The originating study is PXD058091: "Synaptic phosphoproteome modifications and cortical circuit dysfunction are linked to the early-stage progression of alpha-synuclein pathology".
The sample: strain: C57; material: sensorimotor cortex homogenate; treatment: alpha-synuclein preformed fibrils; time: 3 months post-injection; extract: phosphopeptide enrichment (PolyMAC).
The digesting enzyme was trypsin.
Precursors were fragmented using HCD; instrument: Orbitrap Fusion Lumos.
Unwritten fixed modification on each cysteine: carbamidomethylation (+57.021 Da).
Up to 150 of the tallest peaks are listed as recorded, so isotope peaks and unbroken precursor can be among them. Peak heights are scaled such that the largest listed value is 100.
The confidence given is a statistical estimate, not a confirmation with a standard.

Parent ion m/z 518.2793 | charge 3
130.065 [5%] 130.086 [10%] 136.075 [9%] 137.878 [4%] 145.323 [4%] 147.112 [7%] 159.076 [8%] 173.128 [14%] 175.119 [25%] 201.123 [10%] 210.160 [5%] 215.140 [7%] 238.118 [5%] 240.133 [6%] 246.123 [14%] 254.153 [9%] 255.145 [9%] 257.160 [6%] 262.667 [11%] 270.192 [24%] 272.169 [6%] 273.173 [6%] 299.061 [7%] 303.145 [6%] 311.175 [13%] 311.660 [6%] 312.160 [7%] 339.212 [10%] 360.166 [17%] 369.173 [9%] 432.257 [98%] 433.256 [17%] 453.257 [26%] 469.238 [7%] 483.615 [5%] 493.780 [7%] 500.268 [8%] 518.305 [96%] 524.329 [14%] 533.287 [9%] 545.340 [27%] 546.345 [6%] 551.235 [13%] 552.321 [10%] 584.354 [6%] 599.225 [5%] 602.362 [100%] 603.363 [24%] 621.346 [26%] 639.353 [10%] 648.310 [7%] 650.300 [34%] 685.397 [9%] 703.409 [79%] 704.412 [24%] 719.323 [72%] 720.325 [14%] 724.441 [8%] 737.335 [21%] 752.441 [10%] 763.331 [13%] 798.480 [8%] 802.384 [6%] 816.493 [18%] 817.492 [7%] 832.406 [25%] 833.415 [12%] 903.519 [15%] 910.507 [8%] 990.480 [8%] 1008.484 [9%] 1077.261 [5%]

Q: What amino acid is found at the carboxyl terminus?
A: R = arginine.

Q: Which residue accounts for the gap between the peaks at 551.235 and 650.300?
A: Delta = 99.065; match: valine (V) (residue mass 99.068).

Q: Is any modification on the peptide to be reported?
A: Yes, namely phosphorylation on S3.

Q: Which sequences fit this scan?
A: RLS(+79.97)NVSLTGLGTVR (99%)

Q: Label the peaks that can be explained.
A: y1+ at 175.12, y4+ at 432.26, y5+ at 545.34, y6+ at 602.36, y7+ at 703.41, y8+ at 816.49, y9+ at 903.52, b2+ at 270.19, b4+ at 551.24, b5+ at 650.30, b6+ at 737.34, b6++ at 369.17, b9+ at 1008.48, y2-NH3+ at 257.16, y6-H2O+ at 584.35, y7-H2O+ at 685.40, y8-H2O+ at 798.48, b3-H3PO4+ at 339.21, b4-H3PO4+ at 453.26, b5-H3PO4+ at 552.32, b6-H3PO4+ at 639.35, b6-H2O+ at 719.32, b6-H2O++ at 360.17, b7-H3PO4+ at 752.44, b7-H2O+ at 832.41, b9-H3PO4+ at 910.51, b9-H2O+ at 990.48, internal TG at 159.08, internal SL-CO at 173.13, internal SL at 201.12, internal LT at 215.14, y4+ M+1 at 433.26, y5+ M+1 at 546.35, y6+ M+1 at 603.36, y7+ M+1 at 704.41, b6-H2O+ M+1 at 720.33, y8+ M+1 at 817.49, b7-H2O+ M+1 at 833.42